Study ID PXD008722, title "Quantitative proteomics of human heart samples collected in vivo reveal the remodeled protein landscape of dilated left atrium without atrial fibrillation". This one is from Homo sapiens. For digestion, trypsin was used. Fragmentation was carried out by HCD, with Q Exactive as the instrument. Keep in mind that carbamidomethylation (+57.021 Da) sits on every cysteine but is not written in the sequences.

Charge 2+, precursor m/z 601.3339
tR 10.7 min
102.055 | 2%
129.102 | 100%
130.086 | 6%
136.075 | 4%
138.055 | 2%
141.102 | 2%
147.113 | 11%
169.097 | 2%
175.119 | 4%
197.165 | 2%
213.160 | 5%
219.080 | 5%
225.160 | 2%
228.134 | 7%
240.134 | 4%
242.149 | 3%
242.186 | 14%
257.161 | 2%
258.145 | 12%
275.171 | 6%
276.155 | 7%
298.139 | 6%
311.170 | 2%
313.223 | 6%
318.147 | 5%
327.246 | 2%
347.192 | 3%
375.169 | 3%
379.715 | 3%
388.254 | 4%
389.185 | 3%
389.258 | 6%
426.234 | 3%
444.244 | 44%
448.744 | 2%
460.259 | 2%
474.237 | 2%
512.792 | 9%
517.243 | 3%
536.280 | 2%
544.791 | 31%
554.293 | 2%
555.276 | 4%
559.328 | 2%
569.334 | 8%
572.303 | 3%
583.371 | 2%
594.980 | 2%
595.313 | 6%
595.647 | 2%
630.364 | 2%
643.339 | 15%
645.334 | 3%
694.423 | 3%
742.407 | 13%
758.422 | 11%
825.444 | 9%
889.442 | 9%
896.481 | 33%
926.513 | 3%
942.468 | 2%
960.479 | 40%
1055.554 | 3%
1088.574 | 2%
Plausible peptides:
* IKAM[Oxidation]VAQPAEK [99%]
Theoretical neutral mass: 1200.6536 Da; Mass error: -0.3 ppm; Intensity explained: 85%; Backbone bonds with an ion: 10 of 10; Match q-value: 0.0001; From protein: Protein Niban 1 (NIBAN1, Q9BZQ8); Protein positions: 327-337; Order not shown by the fragments: none
Labelled peaks: 129.102 -> y1-H2O+, 444.244 -> y4+, 960.479 -> y9+, 896.481 -> y9-CH4SO+, 544.791 -> y10++, 643.339 -> y6+, 242.186 -> b2+, 742.407 -> y7+, 258.145 -> y2-H2O+, 147.113 -> y1+, 758.422 -> b7+, 889.442 -> y8+, 512.792 -> y10-CH4SO++, 825.444 -> y8-CH4SO+, 569.334 -> prec-CH4SO++, 276.155 -> y2+, 298.139 -> int. PAE, 130.086 -> y1-NH3+, 313.223 -> b3+, 318.147 -> int. AM[Oxidation]V, 219.080 -> int. AM[Oxidation], 555.276 -> y5-NH3+, 572.303 -> y5+, 426.234 -> y4-H2O+, 694.423 -> b7-CH4SO+, 926.513 -> b9+, 1055.554 -> b10+, 389.185 -> int. AM[Oxidation]VA, 347.192 -> y3+, 379.715 -> b7++, 536.280 -> y10-NH3++, 554.293 -> y5-H2O+, 942.468 -> y9-H2O+, 169.097 -> int. PA, 559.328 -> b5+, 630.364 -> b6+, 225.160 -> b2-NH3+, 141.102 -> int. PA-CO, 102.055 -> immonium E, 1088.574 -> y10+, 460.259 -> b4+